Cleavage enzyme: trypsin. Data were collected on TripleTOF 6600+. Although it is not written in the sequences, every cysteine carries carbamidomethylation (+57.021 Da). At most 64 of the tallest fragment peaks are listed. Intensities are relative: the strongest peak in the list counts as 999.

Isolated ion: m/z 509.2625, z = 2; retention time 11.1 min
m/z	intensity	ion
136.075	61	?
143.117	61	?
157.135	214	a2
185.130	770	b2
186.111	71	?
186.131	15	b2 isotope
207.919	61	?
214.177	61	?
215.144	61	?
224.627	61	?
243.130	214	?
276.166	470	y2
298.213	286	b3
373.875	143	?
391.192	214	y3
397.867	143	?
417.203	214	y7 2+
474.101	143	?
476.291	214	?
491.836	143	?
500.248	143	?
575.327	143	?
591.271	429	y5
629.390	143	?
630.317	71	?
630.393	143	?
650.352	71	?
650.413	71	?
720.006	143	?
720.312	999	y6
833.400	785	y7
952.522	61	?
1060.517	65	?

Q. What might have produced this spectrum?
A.
1) ALIEEADTR (99%)

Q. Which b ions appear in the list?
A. b2 and b3.